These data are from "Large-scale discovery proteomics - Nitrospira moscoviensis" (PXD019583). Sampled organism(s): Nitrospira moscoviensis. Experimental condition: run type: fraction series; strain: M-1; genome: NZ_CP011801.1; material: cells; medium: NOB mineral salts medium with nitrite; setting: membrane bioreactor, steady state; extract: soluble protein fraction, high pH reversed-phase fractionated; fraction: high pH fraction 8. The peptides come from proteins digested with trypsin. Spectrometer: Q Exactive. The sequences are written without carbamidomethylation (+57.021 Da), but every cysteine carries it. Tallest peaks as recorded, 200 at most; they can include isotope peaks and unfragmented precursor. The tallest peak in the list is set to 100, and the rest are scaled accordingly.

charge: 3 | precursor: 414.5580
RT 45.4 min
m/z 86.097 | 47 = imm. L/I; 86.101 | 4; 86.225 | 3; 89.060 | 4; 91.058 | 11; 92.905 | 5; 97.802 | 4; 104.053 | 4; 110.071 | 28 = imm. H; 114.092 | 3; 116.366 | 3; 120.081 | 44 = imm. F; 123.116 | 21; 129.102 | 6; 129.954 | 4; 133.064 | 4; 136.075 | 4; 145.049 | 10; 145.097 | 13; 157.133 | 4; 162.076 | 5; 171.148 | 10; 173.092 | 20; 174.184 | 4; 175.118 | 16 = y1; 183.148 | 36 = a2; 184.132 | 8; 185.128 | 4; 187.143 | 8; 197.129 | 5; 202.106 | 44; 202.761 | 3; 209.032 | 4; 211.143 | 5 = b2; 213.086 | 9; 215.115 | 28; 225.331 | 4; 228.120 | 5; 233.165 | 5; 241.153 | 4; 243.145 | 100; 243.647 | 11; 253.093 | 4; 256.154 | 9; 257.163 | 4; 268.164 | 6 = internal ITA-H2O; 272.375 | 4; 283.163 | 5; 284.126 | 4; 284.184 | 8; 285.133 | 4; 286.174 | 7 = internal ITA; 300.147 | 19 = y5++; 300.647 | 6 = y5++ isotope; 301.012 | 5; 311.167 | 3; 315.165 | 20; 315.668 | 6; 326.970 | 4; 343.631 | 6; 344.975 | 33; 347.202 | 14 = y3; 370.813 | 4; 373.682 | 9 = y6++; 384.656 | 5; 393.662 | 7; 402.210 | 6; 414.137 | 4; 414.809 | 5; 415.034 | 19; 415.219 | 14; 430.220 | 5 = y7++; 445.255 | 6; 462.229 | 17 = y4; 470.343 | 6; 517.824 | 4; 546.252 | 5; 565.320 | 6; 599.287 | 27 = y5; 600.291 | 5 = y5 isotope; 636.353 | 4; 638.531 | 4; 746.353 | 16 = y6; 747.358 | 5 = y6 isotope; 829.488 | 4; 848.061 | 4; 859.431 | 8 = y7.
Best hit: PITALFHDATR (confidence 99%)
Elemental formula: C56H88N16O16; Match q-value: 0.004; Species: Nitrospira moscoviensis